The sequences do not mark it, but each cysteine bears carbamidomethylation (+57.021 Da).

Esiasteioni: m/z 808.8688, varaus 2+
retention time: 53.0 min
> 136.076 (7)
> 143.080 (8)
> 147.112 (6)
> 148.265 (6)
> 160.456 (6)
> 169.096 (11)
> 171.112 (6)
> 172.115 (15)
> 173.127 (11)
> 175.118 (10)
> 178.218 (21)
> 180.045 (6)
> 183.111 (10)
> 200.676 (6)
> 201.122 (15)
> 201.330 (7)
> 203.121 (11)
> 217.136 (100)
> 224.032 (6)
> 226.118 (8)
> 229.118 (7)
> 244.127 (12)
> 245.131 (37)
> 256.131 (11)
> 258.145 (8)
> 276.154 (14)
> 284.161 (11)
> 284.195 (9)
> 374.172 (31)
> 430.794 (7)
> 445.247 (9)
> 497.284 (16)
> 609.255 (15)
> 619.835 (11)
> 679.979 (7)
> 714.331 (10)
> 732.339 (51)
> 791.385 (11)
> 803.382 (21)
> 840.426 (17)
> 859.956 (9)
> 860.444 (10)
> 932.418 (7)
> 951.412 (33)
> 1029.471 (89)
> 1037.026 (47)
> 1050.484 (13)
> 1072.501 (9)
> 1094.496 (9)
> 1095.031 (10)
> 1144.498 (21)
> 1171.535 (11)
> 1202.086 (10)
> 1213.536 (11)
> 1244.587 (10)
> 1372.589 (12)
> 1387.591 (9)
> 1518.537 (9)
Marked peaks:
- y1 +K, 147.112
- y2 +E, 276.154
- y6, 732.339
- y7 +A, 803.382
- y8 +E, 932.418
- y9 +P, 1029.471
- y10 +D, 1144.498
- b2 +MI, 245.131
- b3 +E, 374.172
- y2-H2O, 258.145
- y6-H2O, 714.331
- a2, 217.136
- int(AP), 169.096
- int(EV-CO), 201.122
- int(EV), 229.118
Suggested sequence: MIEVDPEAPTEEEK - secure
Modifications: none | Molecular formula: C68H109N15O28S | Calculated monoisotopic mass: 1615.7287 Da | Precursor error: -3.5 ppm | Explained intensity: 46% | Backbone bonds with an ion: 9 of 13 | Protein match: Inositol-trisphosphate 3-kinase B (ITPKB, P27987) | Measured neutral mass: 1615.723 Da

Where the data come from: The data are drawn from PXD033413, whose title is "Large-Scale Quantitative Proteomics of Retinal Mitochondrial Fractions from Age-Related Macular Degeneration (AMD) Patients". The sample material stems from Homo sapiens. Enzyme: trypsin. Tandem mass spectra were obtained on Orbitrap Fusion Lumos.